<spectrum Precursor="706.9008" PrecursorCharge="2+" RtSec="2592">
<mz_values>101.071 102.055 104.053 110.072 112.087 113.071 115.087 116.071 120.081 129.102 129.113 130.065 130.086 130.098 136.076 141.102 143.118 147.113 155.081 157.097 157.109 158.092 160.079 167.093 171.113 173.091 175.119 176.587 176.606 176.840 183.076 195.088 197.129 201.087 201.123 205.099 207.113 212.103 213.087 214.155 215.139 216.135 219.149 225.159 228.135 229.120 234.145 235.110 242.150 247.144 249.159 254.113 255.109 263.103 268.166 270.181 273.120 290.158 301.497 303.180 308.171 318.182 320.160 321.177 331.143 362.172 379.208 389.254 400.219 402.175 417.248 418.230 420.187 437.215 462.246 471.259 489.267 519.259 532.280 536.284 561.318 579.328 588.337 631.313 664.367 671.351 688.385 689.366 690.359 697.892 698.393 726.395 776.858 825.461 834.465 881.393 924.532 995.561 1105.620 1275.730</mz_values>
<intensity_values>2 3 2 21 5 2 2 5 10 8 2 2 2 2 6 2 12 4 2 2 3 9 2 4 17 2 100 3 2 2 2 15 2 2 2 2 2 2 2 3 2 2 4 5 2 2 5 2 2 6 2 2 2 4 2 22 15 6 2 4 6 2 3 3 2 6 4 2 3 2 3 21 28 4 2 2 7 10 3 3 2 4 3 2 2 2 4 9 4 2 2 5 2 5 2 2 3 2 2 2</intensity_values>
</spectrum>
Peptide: HGLATVFVVAPSSK [confident, 99%]
Modified residues: none | Molecular formula: C65H105N17O18 | Precursor mass error: +3.3 ppm | Explained intensity: 35% | Bonds covered: 12 of 13 | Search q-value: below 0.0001 | Taxon: Streptomyces peucetius | Measured neutral mass: 1411.787 Da | Order not fixed by the main ion series: T5-V6
Fragment assignments: y1 (147.113) | y2 (234.145) | y3 (321.177) | y4 (418.230) | y5 (489.267) | y6 (588.337) | y8 (834.465) | y11 (1105.620) | y13 (1275.730) | b2 (195.088) | b3 (308.171) | b4 (379.208) | b6 (579.328) | b7 (726.395) | b8 (825.461) | b9 (924.532) | b10 (995.561) | y1-H2O (129.102) | y1-NH3 (130.086) | y2-H2O (216.135) | y4-H2O (400.219) | y5-H2O (471.259) | b3-H2O (290.158) | b5-H2O (462.246) | b6-H2O (561.318) | a2 (167.093) | parent-H2O^2 (697.892) | parent-NH3^2 (698.393) | internal GLA (242.150) | internal VAP (268.166) | internal VVA (270.181) | internal FVVA (417.248) | H immonium (110.072) | F immonium (120.081)

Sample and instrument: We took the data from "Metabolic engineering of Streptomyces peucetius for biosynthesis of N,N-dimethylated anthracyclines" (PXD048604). The origin of the sample is Streptomyces peucetius subsp. caesius. Protease used: trypsin. The instrument in this experiment was Q Exactive HF; ions were fragmented by HCD.